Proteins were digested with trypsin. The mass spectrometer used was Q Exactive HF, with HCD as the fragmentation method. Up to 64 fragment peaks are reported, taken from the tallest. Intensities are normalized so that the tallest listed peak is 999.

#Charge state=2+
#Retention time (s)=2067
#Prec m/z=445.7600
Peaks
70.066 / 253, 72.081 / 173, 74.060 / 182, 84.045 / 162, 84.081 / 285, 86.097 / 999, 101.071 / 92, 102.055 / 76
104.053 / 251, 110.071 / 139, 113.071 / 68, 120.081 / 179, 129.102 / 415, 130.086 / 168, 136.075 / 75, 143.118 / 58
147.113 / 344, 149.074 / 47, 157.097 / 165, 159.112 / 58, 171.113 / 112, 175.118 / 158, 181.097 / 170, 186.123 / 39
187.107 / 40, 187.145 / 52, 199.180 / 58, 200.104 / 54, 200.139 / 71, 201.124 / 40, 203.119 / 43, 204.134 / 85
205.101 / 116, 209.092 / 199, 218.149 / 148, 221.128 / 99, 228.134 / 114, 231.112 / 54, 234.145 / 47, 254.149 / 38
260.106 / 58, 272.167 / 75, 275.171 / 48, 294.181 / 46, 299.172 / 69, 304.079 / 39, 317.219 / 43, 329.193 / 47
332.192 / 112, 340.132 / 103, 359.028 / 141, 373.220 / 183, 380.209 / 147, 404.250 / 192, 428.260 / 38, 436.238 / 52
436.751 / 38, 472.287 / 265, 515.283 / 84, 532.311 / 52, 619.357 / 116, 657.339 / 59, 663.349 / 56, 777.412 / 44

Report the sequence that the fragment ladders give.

The precursor ion at m/z 445.7600 carries charge 2+, so its neutral mass is 889.505 Da.

y series from the C-terminal end, starting value H2O + H+ (19.018):
y1 175.118: +156.100 = R
y2 272.167: +97.049 = P
y3 373.220: +101.053 = T
y4 472.287: +99.067 = V
y ion 777.412: +305.125 = an unassigned stretch
Delta (MH+ - last y): 113.10 = L/I

b series (read from the N-terminus; start 1.007, a proton):
b2 171.113: +170.106 = tentatively A + V, or G + L/I, order unknown
b ion 619.357: +448.244 = an unassigned stretch
Spacing between the final b ion and MH+ minus water: 253.15 = tentatively P + R, order unknown

Between the cleavages of b 171.113 and y 777.412, by the precursor mass: 57.01 = G
Between the cleavages of b 171.113 and y 472.287, by the precursor mass: 248.12 = tentatively F + T, order unknown

That gives LG[248.12]VTPR; these steps do not settle the rest. L is written for L/I.

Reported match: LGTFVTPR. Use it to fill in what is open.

TF weighs 248.116, for the gap of 248.12.
Whole peptide: calculated 889.502 Da, measured 889.505.

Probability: 0.99
Identified fragments:
* 70.066 = imm P
* 72.081 = imm V
* 74.060 = imm T
* 86.097 = imm L/I
* 120.081 = imm F
* 143.118 = a2
* 171.113 = b2
* 175.118 = y1
* 228.134 = y4-NH3(2+)
* 254.149 = b3-H2O
* 272.167 = y2
* 373.220 = y3
* 380.209 = y7-H2O(2+)
* 436.751 = p-H2O(2+)
* 472.287 = y4
* 619.357 = b6
* 777.412 = y7